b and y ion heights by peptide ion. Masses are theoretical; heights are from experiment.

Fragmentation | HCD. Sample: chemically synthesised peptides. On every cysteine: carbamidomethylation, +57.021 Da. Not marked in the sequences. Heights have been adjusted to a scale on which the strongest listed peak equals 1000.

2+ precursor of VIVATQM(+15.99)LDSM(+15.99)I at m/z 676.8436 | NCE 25
m/z:132.102 relInt:130 ion:y1
m/z:213.160 relInt:1000 ion:b2
m/z:279.137 relInt:300 ion:y2
m/z:312.228 relInt:450 ion:b3
m/z:366.169 relInt:250 ion:y3
m/z:383.265 relInt:130 ion:b4
m/z:481.196 relInt:100 ion:y4
m/z:484.313 relInt:100 ion:b5
m/z:594.280 relInt:100 ion:y5
m/z:612.372 relInt:110 ion:b6
m/z:741.316 relInt:130 ion:y6
m/z:759.407 relInt:200 ion:b7
m/z:869.374 relInt:70 ion:y7
m/z:872.491 relInt:90 ion:b8
m/z:970.422 relInt:90 ion:y8
m/z:987.518 relInt:120 ion:b9
m/z:1041.459 relInt:120 ion:y9
m/z:1074.550 relInt:130 ion:b10
m/z:1140.527 relInt:120 ion:y10
m/z:1221.585 relInt:80 ion:b11

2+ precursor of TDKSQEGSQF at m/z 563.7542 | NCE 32
m/z:166.086 relInt:1000 ion:y1
m/z:217.082 relInt:250 ion:b2
m/z:294.145 relInt:240 ion:y2
m/z:373.669 relInt:110 ion:b7++
m/z:417.185 relInt:180 ion:b8++
m/z:560.267 relInt:220 ion:b5
m/z:689.310 relInt:280 ion:b6
m/z:746.332 relInt:260 ion:b7
m/z:833.364 relInt:300 ion:b8
m/z:961.422 relInt:200 ion:b9

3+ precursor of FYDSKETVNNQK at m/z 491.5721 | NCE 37
m/z:147.113 relInt:375 ion:y1
m/z:195.111 relInt:125 ion:y3++
m/z:275.171 relInt:292 ion:y2
m/z:311.139 relInt:208 ion:b2
m/z:389.214 relInt:500 ion:y3
m/z:426.166 relInt:83 ion:b3
m/z:480.759 relInt:333 ion:y8++
m/z:503.257 relInt:1000 ion:y4
m/z:524.275 relInt:417 ion:y9++
m/z:581.789 relInt:250 ion:y10++
m/z:602.326 relInt:458 ion:y5
m/z:663.320 relInt:125 ion:y11++
m/z:703.373 relInt:917 ion:y6
m/z:832.416 relInt:958 ion:y7
m/z:871.383 relInt:42 ion:b7
m/z:960.511 relInt:83 ion:y8
m/z:1047.543 relInt:83 ion:y9

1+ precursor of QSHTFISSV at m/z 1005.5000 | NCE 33
m/z:353.157 relInt:1000 ion:b3
m/z:454.204 relInt:789 ion:b4
m/z:601.273 relInt:916 ion:b5
m/z:714.357 relInt:380 ion:b6
m/z:790.409 relInt:310 ion:y7
m/z:877.441 relInt:99 ion:y8

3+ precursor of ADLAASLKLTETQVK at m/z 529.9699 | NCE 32
m/z:147.113 relInt:280 ion:y1
m/z:187.071 relInt:350 ion:b2
m/z:246.181 relInt:170 ion:y2
m/z:300.155 relInt:380 ion:b3
m/z:371.193 relInt:70 ion:b4
m/z:374.240 relInt:30 ion:y3
m/z:442.230 relInt:20 ion:b5
m/z:473.782 relInt:240 ion:y8++
m/z:475.287 relInt:160 ion:y4
m/z:573.840 relInt:250 ion:y10++
m/z:604.330 relInt:90 ion:y5
m/z:609.359 relInt:810 ion:y11++
m/z:644.877 relInt:1000 ion:y12++
m/z:701.419 relInt:580 ion:y13++
m/z:705.378 relInt:400 ion:y6
m/z:758.933 relInt:270 ion:y14++
m/z:818.462 relInt:520 ion:y7
m/z:883.525 relInt:20 ion:b9
m/z:946.557 relInt:280 ion:y8
m/z:1059.641 relInt:60 ion:y9
m/z:1146.673 relInt:50 ion:y10
m/z:1217.710 relInt:30 ion:y11

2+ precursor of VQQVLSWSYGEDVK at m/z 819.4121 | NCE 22
m/z:147.113 relInt:120 ion:y1
m/z:228.134 relInt:730 ion:b2
m/z:246.181 relInt:100 ion:y2
m/z:356.193 relInt:680 ion:b3
m/z:361.208 relInt:100 ion:y3
m/z:455.261 relInt:520 ion:b4
m/z:490.251 relInt:50 ion:y4
m/z:547.272 relInt:170 ion:y5
m/z:568.345 relInt:350 ion:b5
m/z:655.377 relInt:130 ion:b6
m/z:705.849 relInt:270 ion:y12++
m/z:710.336 relInt:240 ion:y6
m/z:769.878 relInt:110 ion:y13++
m/z:797.368 relInt:500 ion:y7
m/z:841.457 relInt:110 ion:b7
m/z:928.489 relInt:40 ion:b8
m/z:983.447 relInt:470 ion:y8
m/z:1070.479 relInt:1000 ion:y9
m/z:1091.552 relInt:10 ion:b9
m/z:1148.573 relInt:10 ion:b10
m/z:1183.563 relInt:870 ion:y10
m/z:1277.616 relInt:10 ion:b11
m/z:1282.631 relInt:370 ion:y11
m/z:1392.643 relInt:40 ion:b12
m/z:1410.690 relInt:520 ion:y12
m/z:1491.711 relInt:40 ion:b13

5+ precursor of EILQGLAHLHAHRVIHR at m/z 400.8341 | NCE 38
m/z:175.119 relInt:1000 ion:y1
m/z:243.134 relInt:20 ion:b2
m/z:312.178 relInt:110 ion:y2
m/z:340.719 relInt:20 ion:y5++
m/z:342.534 relInt:80 ion:y8+++
m/z:356.218 relInt:20 ion:b3
m/z:409.249 relInt:150 ion:y6++
m/z:425.262 relInt:110 ion:y3
m/z:425.915 relInt:170 ion:y10+++
m/z:444.767 relInt:350 ion:y7++
m/z:449.594 relInt:90 ion:y11+++
m/z:487.288 relInt:20 ion:y12+++
m/z:513.297 relInt:700 ion:y8++
m/z:524.330 relInt:190 ion:y4
m/z:569.839 relInt:710 ion:y9++
m/z:638.368 relInt:200 ion:y10++
m/z:673.887 relInt:150 ion:y11++
m/z:817.490 relInt:30 ion:y6

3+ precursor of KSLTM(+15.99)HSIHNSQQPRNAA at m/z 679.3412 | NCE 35
m/z:161.092 relInt:57 ion:y2
m/z:216.134 relInt:200 ion:b2
m/z:329.218 relInt:86 ion:b3
m/z:401.200 relInt:114 ion:b7++
m/z:493.244 relInt:86 ion:y9++
m/z:526.271 relInt:314 ion:b9++
m/z:528.289 relInt:1000 ion:y5
m/z:561.774 relInt:886 ion:y10++
m/z:583.293 relInt:286 ion:b10++
m/z:618.316 relInt:200 ion:y11++
m/z:626.809 relInt:114 ion:b11++
m/z:656.347 relInt:457 ion:y6
m/z:661.832 relInt:114 ion:y12++
m/z:690.838 relInt:143 ion:b12++
m/z:714.360 relInt:143 ion:b6
m/z:730.361 relInt:543 ion:y13++
m/z:754.867 relInt:200 ion:b13++
m/z:784.406 relInt:371 ion:y7
m/z:801.392 relInt:314 ion:b7
m/z:803.879 relInt:143 ion:y14++
m/z:854.403 relInt:314 ion:y15++
m/z:871.438 relInt:771 ion:y8
m/z:910.945 relInt:343 ion:y16++
m/z:914.476 relInt:400 ion:b8
m/z:954.461 relInt:629 ion:y17++
m/z:985.481 relInt:943 ion:y9
m/z:1122.540 relInt:400 ion:y10

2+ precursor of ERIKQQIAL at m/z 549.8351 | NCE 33
m/z:132.102 relInt:250 ion:y1
m/z:203.139 relInt:393 ion:y2
m/z:286.151 relInt:357 ion:b2
m/z:316.223 relInt:71 ion:y3
m/z:328.198 relInt:214 ion:b5++
m/z:392.227 relInt:643 ion:b6++
m/z:399.235 relInt:322 ion:b3
m/z:448.769 relInt:714 ion:b7++
m/z:484.288 relInt:464 ion:b8++
m/z:485.314 relInt:179 ion:y8++
m/z:527.330 relInt:571 ion:b4
m/z:655.389 relInt:500 ion:b5
m/z:783.447 relInt:1000 ion:b6
m/z:813.519 relInt:71 ion:y7
m/z:896.531 relInt:250 ion:b7
m/z:967.568 relInt:179 ion:b8